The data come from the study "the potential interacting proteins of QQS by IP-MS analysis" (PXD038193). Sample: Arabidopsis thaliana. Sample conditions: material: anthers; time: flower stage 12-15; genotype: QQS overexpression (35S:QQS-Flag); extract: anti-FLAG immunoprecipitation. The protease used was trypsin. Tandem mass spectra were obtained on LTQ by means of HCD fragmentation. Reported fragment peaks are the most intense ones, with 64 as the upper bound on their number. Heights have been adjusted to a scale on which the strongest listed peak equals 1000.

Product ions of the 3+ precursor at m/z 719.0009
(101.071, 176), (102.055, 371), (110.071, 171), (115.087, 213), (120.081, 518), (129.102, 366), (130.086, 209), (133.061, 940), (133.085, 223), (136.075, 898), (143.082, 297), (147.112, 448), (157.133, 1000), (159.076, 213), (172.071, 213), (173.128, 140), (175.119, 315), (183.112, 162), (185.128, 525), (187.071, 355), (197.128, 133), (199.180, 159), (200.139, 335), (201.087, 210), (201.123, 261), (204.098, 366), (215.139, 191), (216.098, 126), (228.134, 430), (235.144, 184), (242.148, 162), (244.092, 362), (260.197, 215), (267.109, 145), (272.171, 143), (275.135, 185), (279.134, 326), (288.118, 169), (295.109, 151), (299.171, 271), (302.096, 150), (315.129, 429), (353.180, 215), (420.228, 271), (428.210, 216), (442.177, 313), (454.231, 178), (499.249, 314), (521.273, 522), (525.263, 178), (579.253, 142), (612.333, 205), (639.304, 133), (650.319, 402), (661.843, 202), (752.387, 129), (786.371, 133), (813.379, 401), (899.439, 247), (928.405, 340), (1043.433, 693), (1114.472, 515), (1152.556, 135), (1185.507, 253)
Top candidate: AINEALSAEAAADDYETC[Carbamidomethyl]LK
P(correct): 0.99
Precursor mass error: +1.0 ppm; Share of listed intensity explained: 67%; Bond coverage: 16 of 19; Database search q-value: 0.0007; Neutral mass: 2153.981 Da; Specificity: one end was not made by the enzyme; Stretches of unproven order: A1-I2, S7-E9
Marked peaks:
(101.071, 176) <unknown>, (102.055, 371) <imm(E)>, (110.071, 171) <unknown>, (115.087, 213) <internal AA-CO>, (120.081, 518) <unknown>, (129.102, 366) <y1-H2O>, (130.086, 209) <y1-NH3>, (133.061, 940) <unknown>, (133.085, 223) <unknown>, (136.075, 898) <imm(Y)>, (143.082, 297) <internal AA>, (147.112, 448) <y1>, (157.133, 1000) <a2>, (159.076, 213) <internal SA>, (172.071, 213) <unknown>, (173.128, 140) <internal LS-CO>, (175.119, 315) <unknown>, (183.112, 162) <internal LS-H2O>, (185.128, 525) <b2>, (187.071, 355) <internal AD>, (197.128, 133) <unknown>, (199.180, 159) <unknown>, (200.139, 335) <internal IN-CO>, (201.087, 210) <internal EA>, (201.123, 261) <internal LS>, (204.098, 366) <unknown>, (215.139, 191) <unknown>, (216.098, 126) <internal NE-CO>, (228.134, 430) <internal IN>, (235.144, 184) <unknown>, (242.148, 162) <unknown>, (244.092, 362) <internal NE>, (260.197, 215) <y2>, (267.109, 145) <unknown>, (272.171, 143) <unknown>, (275.135, 185) <unknown>, (279.134, 326) <unknown>, (288.118, 169) <internal SAE>, (295.109, 151) <unknown>, (299.171, 271) <b3>, (302.096, 150) <internal ADD>, (315.129, 429) <internal NEA>, (353.180, 215) <unknown>, (420.228, 271) <y3>, (428.210, 216) <b4>, (442.177, 313) <unknown>, (454.231, 178) <unknown>, (499.249, 314) <b5>, (521.273, 522) <y4>, (525.263, 178) <unknown>, (579.253, 142) <unknown>, (612.333, 205) <b6>, (639.304, 133) <unknown>, (650.319, 402) <y5>, (661.843, 202) <unknown>, (752.387, 129) <b8-H2O>, (786.371, 133) <unknown>, (813.379, 401) <y6>, (899.439, 247) <b9>, (928.405, 340) <y7>, (1043.433, 693) <y8>, (1114.472, 515) <y9>, (1152.556, 135) <unknown>, (1185.507, 253) <y10>